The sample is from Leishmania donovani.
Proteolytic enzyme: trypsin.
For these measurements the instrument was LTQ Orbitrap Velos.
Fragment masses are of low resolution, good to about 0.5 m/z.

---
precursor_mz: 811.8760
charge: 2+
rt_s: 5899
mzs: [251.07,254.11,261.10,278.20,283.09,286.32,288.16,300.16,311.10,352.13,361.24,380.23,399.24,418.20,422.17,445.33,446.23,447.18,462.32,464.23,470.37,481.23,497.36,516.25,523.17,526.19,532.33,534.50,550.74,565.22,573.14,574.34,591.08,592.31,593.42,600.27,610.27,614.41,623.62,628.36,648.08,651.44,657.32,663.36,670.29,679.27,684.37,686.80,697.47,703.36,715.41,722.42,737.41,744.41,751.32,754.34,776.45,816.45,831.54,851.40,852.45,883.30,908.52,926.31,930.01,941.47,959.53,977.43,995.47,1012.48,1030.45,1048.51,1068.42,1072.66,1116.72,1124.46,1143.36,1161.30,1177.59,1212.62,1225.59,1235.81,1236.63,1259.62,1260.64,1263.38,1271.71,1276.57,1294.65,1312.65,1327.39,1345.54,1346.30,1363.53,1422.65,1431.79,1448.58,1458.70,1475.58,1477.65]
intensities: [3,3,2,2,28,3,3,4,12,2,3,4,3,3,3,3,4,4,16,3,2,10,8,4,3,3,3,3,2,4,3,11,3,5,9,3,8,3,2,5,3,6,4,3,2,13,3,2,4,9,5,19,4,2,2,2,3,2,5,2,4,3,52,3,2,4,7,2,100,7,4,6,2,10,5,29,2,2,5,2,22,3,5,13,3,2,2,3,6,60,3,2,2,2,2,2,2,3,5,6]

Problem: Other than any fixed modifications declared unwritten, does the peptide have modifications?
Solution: No, there is none to report.

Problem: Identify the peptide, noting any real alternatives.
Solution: {"FYSTESGEEMTTLK": "99%"}

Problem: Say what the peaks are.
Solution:
mz,ion
361.24,y3 +TLK
462.32,y4 +T
593.42,y5 +M
722.42,y6 +E
851.40,y7 +E
908.52,y8 +G
995.47,y9 +S
1124.46,y10 +E
1225.59,y11 +T
1312.65,y12 +S
311.10,b2 +FY
628.36,b5 +STE
715.41,b6 +S
1030.45,b9 +GEE
1363.53,b12 +MTT
445.33,y4-NH3
977.43,y9-H2O
1294.65,y12-H2O
380.23,b3-H2O
481.23,b4-H2O
610.27,b5-H2O
754.34,b7-H2O
883.30,b8-H2O
1012.48,b9-H2O
1143.36,b10-H2O
1345.54,b12-H2O
283.09,a2
600.27,a5